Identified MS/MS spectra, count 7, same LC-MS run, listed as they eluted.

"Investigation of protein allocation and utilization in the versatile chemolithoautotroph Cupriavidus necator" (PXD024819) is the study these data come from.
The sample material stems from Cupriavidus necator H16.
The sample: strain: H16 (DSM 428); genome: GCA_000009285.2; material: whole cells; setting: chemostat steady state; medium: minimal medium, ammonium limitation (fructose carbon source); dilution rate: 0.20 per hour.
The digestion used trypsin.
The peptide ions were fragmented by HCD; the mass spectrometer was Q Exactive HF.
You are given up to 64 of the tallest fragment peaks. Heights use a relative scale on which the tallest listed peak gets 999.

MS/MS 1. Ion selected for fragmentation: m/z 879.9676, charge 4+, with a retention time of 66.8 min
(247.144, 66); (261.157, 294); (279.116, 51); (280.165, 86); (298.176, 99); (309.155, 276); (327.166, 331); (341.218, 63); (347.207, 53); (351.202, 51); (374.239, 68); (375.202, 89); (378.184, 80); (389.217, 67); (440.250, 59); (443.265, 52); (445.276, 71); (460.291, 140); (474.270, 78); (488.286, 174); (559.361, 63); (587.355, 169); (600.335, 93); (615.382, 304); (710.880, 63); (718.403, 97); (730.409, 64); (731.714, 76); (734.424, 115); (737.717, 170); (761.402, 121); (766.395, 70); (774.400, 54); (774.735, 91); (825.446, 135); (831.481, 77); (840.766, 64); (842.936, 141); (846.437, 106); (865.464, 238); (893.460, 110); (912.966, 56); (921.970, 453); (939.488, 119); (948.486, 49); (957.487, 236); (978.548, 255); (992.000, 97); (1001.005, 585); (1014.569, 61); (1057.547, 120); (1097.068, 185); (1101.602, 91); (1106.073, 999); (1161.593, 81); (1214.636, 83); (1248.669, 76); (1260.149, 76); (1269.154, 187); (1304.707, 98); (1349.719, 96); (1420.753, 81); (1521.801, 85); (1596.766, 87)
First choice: LFAGVVFMLPTQPLSAGTYTATFSGARN(deam)GIAINK with an M+2 precursor
Match confidence: 90%
PTMs: deamidation on N28
Elemental formula: C161H252N40O46S
Residues the ladder does not order: L1-F2, A3-G4, P10-Q12, G25-R27, G29-I30, I32-K34
Ion assignments: y3 (374.24) | y4 (445.28) | y6 (615.38) | y7 (730.41) | y10 (1014.57) | y11 (1101.60) | y12 (1248.67) | y13 (1349.72) | y14 (1420.75) | y14(2+) (710.88) | y15 (1521.80) | y15(2+) (761.40) | y16(2+) (842.94) | y17(2+) (893.46) | y18(2+) (921.97) | y19(2+) (957.49) | y20(2+) (1001.01) | y21(2+) (1057.55) | y22(2+) (1106.07) | y22(3+) (737.72) | y25(2+) (1269.15) | y25(3+) (846.44) | b2 (261.16) | b4 (389.22) | b5 (488.29) | b6 (587.36) | b7 (734.42) | b8 (865.46) | b9 (978.55) | b12 (1304.71) | y18-18(2+) (912.97) | y19-18(2+) (948.49) | y20-18(2+) (992.00) | y22-18(2+) (1097.07) | y23-17(2+) (1161.59) | y25-18(2+) (1260.15) | a5 (460.29) | a6 (559.36) | VF internal (247.14) | FM internal (279.12) | PLS-18 internal (280.17) | PLS internal (298.18) | PTQ-18 internal (309.16) | PTQ internal (327.17) | FAGV internal (375.20) | VFM internal (378.18) | LPTQ internal (440.25)

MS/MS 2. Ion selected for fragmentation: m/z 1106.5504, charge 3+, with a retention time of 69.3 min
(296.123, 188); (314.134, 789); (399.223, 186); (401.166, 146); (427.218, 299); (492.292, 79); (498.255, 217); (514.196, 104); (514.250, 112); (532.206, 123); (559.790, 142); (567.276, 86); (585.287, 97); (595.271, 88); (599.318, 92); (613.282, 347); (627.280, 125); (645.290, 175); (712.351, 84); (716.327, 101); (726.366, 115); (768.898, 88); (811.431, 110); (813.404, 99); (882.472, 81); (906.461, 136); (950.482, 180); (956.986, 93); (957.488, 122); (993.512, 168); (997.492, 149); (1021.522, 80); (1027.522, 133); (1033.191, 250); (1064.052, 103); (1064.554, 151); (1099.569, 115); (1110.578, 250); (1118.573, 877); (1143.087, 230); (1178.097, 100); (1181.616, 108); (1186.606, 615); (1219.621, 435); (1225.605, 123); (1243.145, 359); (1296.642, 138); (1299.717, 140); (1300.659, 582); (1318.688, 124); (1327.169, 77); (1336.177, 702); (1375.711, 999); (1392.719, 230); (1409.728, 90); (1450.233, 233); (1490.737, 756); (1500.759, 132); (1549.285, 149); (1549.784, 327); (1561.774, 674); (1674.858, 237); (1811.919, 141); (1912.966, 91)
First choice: MSPTDLADLSSATLTHLAN(deam)GVTPAGNWTGLFR with an M+2 precursor
Match confidence: 90%
PTMs: deamidation on N19
Elemental formula: C145H227N39O48S
Residues the ladder does not order: M1-S2, T13-L14, G25-T28, G29-R32
Ion assignments: y4 (492.29) | y8 (950.48) | y9 (1021.52) | y10 (1118.57) | y10(2+) (559.79) | y11 (1219.62) | y12 (1318.69) | y13 (1375.71) | y14 (1490.74) | y15 (1561.77) | y16 (1674.86) | y17 (1811.92) | y17(2+) (906.46) | y18 (1912.97) | y18(2+) (956.99) | y20(2+) (1064.05) | y21(2+) (1099.57) | y22(2+) (1143.09) | y23(2+) (1186.61) | y24(2+) (1243.15) | y25(2+) (1300.66) | y26(2+) (1336.18) | y27(2+) (1392.72) | y28(2+) (1450.23) | y29(2+) (1500.76) | y30(2+) (1549.29) | y30(3+) (1033.19) | b5 (532.21) | b6 (645.29) | b7 (716.33) | y23-17(2+) (1178.10) | y26-18(2+) (1327.17) | b5-18 (514.20) | b6-18 (627.28) | PTD-18 internal (296.12) | PTD internal (314.13) | SPTD internal (401.17) | PTDL internal (427.22) | PTDLA internal (498.26) | PTDLAD internal (613.28) | y18(2+)+i (957.49) | y20(2+)+i (1064.55) | y30(2+)+i (1549.78)

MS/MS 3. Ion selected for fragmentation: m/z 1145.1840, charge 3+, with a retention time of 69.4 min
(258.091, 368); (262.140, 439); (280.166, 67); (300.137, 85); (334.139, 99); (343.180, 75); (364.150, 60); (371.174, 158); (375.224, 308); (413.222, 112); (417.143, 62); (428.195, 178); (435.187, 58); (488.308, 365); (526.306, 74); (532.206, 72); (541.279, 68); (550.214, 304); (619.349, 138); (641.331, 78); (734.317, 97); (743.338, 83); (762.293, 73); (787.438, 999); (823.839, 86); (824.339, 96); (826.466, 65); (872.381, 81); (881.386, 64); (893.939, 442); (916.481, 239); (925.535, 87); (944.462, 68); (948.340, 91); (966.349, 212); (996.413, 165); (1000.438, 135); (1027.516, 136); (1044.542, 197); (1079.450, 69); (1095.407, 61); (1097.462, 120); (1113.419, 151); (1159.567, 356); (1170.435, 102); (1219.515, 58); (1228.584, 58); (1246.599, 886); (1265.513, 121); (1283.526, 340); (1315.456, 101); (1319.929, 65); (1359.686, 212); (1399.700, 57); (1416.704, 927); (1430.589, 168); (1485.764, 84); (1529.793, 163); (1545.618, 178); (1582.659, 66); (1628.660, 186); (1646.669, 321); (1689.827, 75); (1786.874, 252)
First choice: FGETDPN(deam)GM(ox)FGLFDTPC(cam)IGLSDQEPAMLIDK with an M+1 precursor
Match confidence: 90%
PTMs: deamidation on N7, oxidation on M9 and carbamidomethylation on C17
Elemental formula: C150H226N34O52S3
Residues the ladder does not order: F1-E3, P6-N7, G8-M9, P25-A26, D30-K31
Ion assignments: y2 (262.14) | y3 (375.22) | y4 (488.31) | y5 (619.35) | y7 (787.44) | y8 (916.48) | y9 (1044.54) | y10 (1159.57) | y11 (1246.60) | y12 (1359.69) | y13 (1416.70) | y14 (1529.79) | y15 (1689.83) | y16 (1786.87) | y16(2+) (893.94) | y17(2+) (944.46) | b3 (334.14) | b4 (435.19) | b5 (550.21) | b7 (762.29) | b9 (966.35) | b10 (1113.42) | b11 (1170.44) | b12 (1283.53) | b13 (1430.59) | b14 (1545.62) | b15 (1646.67) | y9-17 (1027.52) | y11-18 (1228.58) | b5-18 (532.21) | b9-18 (948.34) | b10-18 (1095.41) | b12-18 (1265.51) | b15-64 (1582.66) | b15-18 (1628.66) | PC(cam) internal (258.09) | PAM internal (300.14) | FDT internal (364.15) | PC(cam)I internal (371.17) | PAML internal (413.22) | PN(deam)GM(ox) internal (417.14) | PC(cam)IG internal (428.20) | PAMLI internal (526.31) | PC(cam)IGL internal (541.28) | PAMLID internal (641.33)

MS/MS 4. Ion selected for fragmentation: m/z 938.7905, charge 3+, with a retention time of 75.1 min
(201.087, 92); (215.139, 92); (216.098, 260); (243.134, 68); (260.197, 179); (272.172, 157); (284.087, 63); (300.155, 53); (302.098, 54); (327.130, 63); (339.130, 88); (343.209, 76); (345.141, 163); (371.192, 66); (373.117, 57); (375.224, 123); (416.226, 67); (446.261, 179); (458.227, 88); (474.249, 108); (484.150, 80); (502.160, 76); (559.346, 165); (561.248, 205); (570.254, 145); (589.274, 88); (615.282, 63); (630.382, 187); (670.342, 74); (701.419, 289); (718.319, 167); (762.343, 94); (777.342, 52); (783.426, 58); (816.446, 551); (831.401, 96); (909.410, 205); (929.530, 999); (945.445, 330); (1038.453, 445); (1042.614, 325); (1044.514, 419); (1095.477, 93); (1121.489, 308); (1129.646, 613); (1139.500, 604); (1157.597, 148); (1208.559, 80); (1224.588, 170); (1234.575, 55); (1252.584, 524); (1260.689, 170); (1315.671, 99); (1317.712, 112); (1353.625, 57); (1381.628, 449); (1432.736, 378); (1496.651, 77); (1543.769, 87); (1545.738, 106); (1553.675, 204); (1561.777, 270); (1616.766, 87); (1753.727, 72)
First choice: AEEERFFETIEN(deam)GMSILDAALADLK with an M+1 precursor
Match confidence: 90%
PTMs: deamidation on N12
Elemental formula: C123H193N29O44S
Residues the ladder does not order: A1-E2, E3-F6, L24-K25
Ion assignments: y2 (260.20) | y3 (375.22) | y4 (446.26) | y5 (559.35) | y6 (630.38) | y7 (701.42) | y8 (816.45) | y9 (929.53) | y10 (1042.61) | y11 (1129.65) | y12 (1260.69) | y13 (1317.71) | y14 (1432.74) | y15 (1561.78) | b2 (201.09) | b6 (762.34) | b7 (909.41) | b8 (1038.45) | b9 (1139.50) | b9(2+) (570.25) | b10 (1252.58) | b11 (1381.63) | b12 (1496.65) | b13 (1553.68) | b13(2+) (777.34) | y15-18 (1543.77) | b9-18 (1121.49) | b9-18(2+) (561.25) | b10-18 (1234.58) | b15-18 (1753.73) | a10 (1224.59) | a11 (1353.63) | TI internal (215.14) | IE internal (243.13) | EN(deam)G-18 internal (284.09) | LDA internal (300.16) | EN(deam)G internal (302.10) | LDAA internal (371.19)

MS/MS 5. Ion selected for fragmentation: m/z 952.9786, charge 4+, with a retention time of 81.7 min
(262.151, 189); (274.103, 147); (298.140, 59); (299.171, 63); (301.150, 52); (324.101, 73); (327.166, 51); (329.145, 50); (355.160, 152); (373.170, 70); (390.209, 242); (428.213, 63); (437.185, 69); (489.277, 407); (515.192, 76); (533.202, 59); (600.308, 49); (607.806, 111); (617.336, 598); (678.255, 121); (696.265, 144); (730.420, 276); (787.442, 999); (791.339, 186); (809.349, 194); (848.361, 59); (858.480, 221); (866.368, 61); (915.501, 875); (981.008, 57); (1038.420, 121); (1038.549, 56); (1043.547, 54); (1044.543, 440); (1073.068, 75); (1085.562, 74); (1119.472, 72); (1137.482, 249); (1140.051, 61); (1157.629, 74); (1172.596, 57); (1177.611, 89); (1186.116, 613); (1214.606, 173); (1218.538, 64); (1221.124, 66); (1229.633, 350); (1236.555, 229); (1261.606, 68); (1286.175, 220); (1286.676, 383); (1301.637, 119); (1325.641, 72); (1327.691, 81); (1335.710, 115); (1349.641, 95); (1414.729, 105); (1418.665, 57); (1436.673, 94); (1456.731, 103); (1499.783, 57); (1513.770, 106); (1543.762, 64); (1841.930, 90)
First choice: DGTVC(cam)YIGN(deam)GVVLSPEALFREIEELEGAGLQVQSR with an M+2 precursor
Match confidence: 90%
PTMs: carbamidomethylation on C5 and deamidation on N9
Elemental formula: C165H264N44O57S
Residues the ladder does not order: D1-T3, N9-G10, P15-E16, A17-L18, F19-E21, I22-E23, S34-R35
Ion assignments: y2 (262.15) | y3 (390.21) | y4 (489.28) | y5 (617.34) | y6 (730.42) | y7 (787.44) | y8 (858.48) | y9 (915.50) | y10 (1044.54) | y11 (1157.63) | y12 (1286.68) | y17(2+) (981.01) | y19(2+) (1073.07) | y21(2+) (1186.12) | y22(2+) (1229.63) | y23(2+) (1286.18) | y24(2+) (1335.71) | y28(2+) (1499.78) | b3 (274.10) | b4 (373.17) | b5 (533.20) | b6 (696.27) | b7 (809.35) | b8 (866.37) | b10 (1038.42) | b11 (1137.48) | b12 (1236.56) | b13 (1349.64) | b14 (1436.67) | b21(2+) (1140.05) | b24(2+) (1325.64) | y5-17 (600.31) | y21-17(2+) (1177.61) | y22-17(2+) (1221.12) | b4-18 (355.16) | b5-18 (515.19) | b6-18 (678.26) | b7-18 (791.34) | b8-18 (848.36) | b11-18 (1119.47) | b12-18 (1218.54) | b14-18 (1418.67) | PEA internal (298.14) | GLQ internal (299.17) | C(cam)Y internal (324.10) | GN(deam)GV internal (329.15) | C(cam)YI internal (437.19)

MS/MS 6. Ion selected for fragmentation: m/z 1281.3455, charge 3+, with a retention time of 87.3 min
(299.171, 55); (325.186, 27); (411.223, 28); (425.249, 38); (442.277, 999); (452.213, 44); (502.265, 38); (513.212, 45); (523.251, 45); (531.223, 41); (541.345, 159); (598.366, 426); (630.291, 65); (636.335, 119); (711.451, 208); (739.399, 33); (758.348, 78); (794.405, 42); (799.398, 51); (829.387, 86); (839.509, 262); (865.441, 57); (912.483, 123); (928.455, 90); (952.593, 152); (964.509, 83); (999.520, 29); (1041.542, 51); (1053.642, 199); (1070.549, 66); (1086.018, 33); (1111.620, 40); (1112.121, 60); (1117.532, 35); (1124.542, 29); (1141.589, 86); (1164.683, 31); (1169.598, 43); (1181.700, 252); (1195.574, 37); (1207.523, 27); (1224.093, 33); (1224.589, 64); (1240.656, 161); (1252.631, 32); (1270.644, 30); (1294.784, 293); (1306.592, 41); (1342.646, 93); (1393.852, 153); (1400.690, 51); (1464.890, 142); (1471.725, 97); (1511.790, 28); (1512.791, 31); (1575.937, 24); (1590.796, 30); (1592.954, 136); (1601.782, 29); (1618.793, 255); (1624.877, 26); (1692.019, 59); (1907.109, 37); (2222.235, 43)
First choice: LYPQPEAISAAVC(cam)AFPSMGSAVQAVIQTIQLGVPVAR with an M+2 precursor
Match confidence: 99%
PTMs: carbamidomethylation on C13
Elemental formula: C172H279N45O50S2
Residues the ladder does not order: L1-Q4, P5-A7, P16-M18, G19-A21, P34-R37
Ion assignments: y4 (442.28) | y5 (541.35) | y6 (598.37) | y7 (711.45) | y8 (839.51) | y9 (952.59) | y10 (1053.64) | y11 (1181.70) | y12 (1294.78) | y13 (1393.85) | y14 (1464.89) | y15 (1592.95) | y16 (1692.02) | y19 (1907.11) | y22 (2222.24) | y22(2+) (1111.62) | b4 (502.27) | b7 (799.40) | b8 (912.48) | b9 (999.52) | b10 (1070.55) | b11 (1141.59) | b12 (1240.66) | b13 (1400.69) | b14 (1471.73) | b15 (1618.79) | y4-17 (425.25) | y11-17 (1164.68) | y30-17(2+) (1512.79) | a15 (1590.80) | AVQ internal (299.17) | PEAI internal (411.22) | PQPE internal (452.21) | PQPEA internal (523.25) | PSMGSA internal (531.22) | PQPEAI internal (636.34) | y22(2+)+i (1112.12)

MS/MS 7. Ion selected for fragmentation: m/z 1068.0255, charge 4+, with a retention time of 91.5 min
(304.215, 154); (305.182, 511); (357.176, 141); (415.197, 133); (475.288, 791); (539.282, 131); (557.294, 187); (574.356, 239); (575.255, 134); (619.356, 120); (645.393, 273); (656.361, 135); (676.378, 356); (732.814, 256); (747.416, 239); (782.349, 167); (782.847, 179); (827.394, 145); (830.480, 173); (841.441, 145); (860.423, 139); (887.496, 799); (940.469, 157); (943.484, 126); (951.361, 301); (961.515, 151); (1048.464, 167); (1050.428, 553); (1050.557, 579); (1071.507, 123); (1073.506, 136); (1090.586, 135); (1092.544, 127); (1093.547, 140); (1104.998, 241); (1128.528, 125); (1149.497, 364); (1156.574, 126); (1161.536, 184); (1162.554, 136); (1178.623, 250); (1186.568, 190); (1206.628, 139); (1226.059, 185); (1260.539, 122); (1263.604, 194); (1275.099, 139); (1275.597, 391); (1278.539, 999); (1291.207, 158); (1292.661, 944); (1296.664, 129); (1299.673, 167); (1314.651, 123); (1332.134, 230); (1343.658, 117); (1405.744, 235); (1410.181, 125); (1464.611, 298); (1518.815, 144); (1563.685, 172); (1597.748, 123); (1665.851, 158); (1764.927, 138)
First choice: VTAEGVVASFIDGTTGVLVELNC(cam)ETDFVSKN(deam)DDFLAFSAK with an M+2 precursor
Match confidence: 90%
PTMs: carbamidomethylation on C23 and deamidation on N31
Elemental formula: C189H292N44O66S
Residues the ladder does not order: V1-V6, A8-F10, I11-T15, G16-V17, N22-V28, S29-K30, N31-F37, S38-K40
Ion assignments: y3 (305.18) | y10 (1128.53) | y12 (1343.66) | y19(2+) (1105.00) | y20(2+) (1161.54) | y21(2+) (1226.06) | y22(2+) (1275.60) | y23(2+) (1332.13) | y25(2+) (1410.18) | y25(3+) (940.47) | b6 (557.29) | b7 (656.36) | b10 (961.52) | y6-17 (619.36) | b6-18 (539.28) | b10-18 (943.48) | ELN internal (357.18)